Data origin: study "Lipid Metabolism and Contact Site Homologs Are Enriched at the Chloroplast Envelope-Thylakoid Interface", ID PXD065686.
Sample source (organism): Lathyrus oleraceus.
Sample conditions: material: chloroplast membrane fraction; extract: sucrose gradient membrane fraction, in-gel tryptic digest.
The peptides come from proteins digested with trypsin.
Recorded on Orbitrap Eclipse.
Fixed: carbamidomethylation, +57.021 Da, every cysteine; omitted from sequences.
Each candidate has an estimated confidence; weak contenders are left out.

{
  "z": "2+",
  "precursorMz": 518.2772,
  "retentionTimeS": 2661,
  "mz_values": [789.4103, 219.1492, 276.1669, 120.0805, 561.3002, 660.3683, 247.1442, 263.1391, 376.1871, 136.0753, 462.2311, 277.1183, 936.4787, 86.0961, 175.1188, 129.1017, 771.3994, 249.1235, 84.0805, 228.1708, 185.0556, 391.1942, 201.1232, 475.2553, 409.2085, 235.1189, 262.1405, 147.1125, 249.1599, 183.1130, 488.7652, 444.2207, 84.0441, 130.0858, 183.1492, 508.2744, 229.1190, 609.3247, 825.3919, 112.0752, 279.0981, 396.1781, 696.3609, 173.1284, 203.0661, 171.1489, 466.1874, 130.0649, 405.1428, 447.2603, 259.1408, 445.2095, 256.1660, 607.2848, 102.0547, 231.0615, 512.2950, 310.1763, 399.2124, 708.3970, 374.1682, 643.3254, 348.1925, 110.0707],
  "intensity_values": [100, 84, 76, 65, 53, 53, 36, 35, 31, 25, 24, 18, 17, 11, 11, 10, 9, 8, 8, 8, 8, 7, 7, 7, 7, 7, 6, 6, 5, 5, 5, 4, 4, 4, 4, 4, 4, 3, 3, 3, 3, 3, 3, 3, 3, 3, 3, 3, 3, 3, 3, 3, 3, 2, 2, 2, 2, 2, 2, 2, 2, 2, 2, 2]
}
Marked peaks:
- 175.1188: y1+ +R
- 276.1669: y2+ +T
- 391.1942: y3+ +D
- 462.2311: y4+ +A
- 561.3002: y5+ +V
- 660.3683: y6+ +V
- 789.4103: y7+ +E
- 936.4787: y8+ +F
- 247.1442: b2+ +VF
- 376.1871: b3+ +E
- 475.2553: b4+ +V
- 259.1408: y2-NH3+
- 374.1682: y3-NH3+
- 444.2207: y4-H2O+
- 445.2095: y4-NH3+
- 771.3994: y7-H2O+
- 219.1492: a2+
- 348.1925: a3+
- 447.2603: a4+
- 201.1232: internal EV-CO
- 229.1190: internal EV
- 249.1235: internal FE-CO
- 277.1183: internal FE
- 84.0441: E-H2O immonium
- 102.0547: E immonium
- 120.0805: F immonium
Best hit: VFEVVADTR
Assignment confidence: very high
Close rivals: none found
Modifications: none; Share of listed intensity explained: 75%; Bonds covered: 8 of 8; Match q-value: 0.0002; Species: Pisum sativum; Neutral mass: 1034.540 Da
Probably mixed in: DDPHACYSTVFDK, 3+, precursor 518.89. Ions: y1+ 147.1125, b2+ 231.0615, y2+ 262.1405, y3+ 409.2085, y4+ 508.2744, y5+ 609.3247, y6+ 696.3609